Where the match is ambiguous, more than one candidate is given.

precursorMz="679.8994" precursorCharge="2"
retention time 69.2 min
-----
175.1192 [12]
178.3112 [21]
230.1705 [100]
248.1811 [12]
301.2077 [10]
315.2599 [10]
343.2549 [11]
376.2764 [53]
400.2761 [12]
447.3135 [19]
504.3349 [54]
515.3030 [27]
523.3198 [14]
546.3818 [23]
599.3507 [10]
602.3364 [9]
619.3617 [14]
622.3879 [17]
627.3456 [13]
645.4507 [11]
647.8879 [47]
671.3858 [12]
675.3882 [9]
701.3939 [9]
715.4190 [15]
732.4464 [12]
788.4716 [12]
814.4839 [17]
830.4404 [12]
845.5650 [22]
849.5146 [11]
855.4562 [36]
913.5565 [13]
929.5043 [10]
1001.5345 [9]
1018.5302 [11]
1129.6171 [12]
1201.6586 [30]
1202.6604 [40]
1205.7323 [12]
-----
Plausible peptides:
1. (+229.16)-PNWLDGAK(+229.16) - 99%
PTMs: a TMT 6/10/11-plex tag on the N-terminus and a TMT 6/10/11-plex tag on K8; Theoretical neutral mass: 1357.7760 Da; Share of listed intensity explained: 43%; Order taken from the database: P1-W3
Peak assignments:
-----
175.1192 [12] "?"
178.3112 [21] "?"
230.1705 [100] "cleaved tag"
248.1811 [12] "?"
301.2077 [10] "?"
315.2599 [10] "?"
343.2549 [11] "?"
376.2764 [53] "y1"
400.2761 [12] "?"
447.3135 [19] "y2"
504.3349 [54] "y3"
515.3030 [27] "?"
523.3198 [14] "?"
546.3818 [23] "?"
599.3507 [10] "a3"
602.3364 [9] "y4-NH3"
619.3617 [14] "y4"
622.3879 [17] "?"
627.3456 [13] "b3"
645.4507 [11] "?"
647.8879 [47] "?"
671.3858 [12] "p-NH3(2+)"
675.3882 [9] "?"
701.3939 [9] "?"
715.4190 [15] "y5-NH3"
732.4464 [12] "y5"
788.4716 [12] "?"
814.4839 [17] "?"
830.4404 [12] "?"
845.5650 [22] "?"
849.5146 [11] "?"
855.4562 [36] "b5"
913.5565 [13] "?"
929.5043 [10] "?"
1001.5345 [9] "?"
1018.5302 [11] "?"
1129.6171 [12] "?"
1201.6586 [30] "?"
1202.6604 [40] "?"
1205.7323 [12] "?"
-----

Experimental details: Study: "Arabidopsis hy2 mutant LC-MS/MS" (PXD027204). Material from Arabidopsis thaliana was analysed. Seedlings lysed in urea/SDS buffer, FASP digestion, TMT6 labelling, offline pre-fractionation on Ultimate 3000, nano-LC-MS/MS on Orbitrap Fusion Lumos with EASY-nLC; Proteome Discoverer 2.1 and Scaffold Q+. Conditions of this sample: strain: Col-4; material: seedlings; genotype: wild type; medium: half-strength Murashige and Skoog, 1% sucrose, agar; fraction: 5. Digest: trypsin. These are HCD spectra acquired on Orbitrap Fusion Lumos.